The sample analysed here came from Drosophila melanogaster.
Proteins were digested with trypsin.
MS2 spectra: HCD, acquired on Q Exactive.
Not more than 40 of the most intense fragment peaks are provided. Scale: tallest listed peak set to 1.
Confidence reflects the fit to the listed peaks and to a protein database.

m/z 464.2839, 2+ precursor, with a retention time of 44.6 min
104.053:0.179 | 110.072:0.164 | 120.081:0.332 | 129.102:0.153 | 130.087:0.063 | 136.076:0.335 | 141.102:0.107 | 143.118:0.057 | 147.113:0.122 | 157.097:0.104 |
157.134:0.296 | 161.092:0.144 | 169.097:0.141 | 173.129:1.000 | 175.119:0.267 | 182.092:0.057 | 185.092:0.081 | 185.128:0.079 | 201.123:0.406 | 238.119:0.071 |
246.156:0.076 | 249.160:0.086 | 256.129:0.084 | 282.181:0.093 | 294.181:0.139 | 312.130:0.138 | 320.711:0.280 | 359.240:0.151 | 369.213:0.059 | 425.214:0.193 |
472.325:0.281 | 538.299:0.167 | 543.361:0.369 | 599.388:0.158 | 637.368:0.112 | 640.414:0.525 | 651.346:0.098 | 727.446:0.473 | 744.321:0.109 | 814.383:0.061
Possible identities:
  SLSPALIAR (99%)
Mods: none
Formula: C41H74N12O12
Monoisotopic mass: 926.5549 Da
Precursor error: -1.8 ppm
Order not fixed by the main ion series: S1-L2
Peak annotations: 141.102 PA-CO internal, 157.097 SP-CO internal, 157.134 AL-CO internal, 169.097 PA internal, 173.129 a2, 175.119 y1, 185.092 SP internal, 185.128 AL internal, 201.123 b2, 238.119 SPA-H2O internal, 246.156 y2, 256.129 SPA internal, 282.181 PAL internal, 320.711 y6++, 359.240 y3, 369.213 LSPA internal, 472.325 y4, 543.361 y5, 640.414 y6, 727.446 y7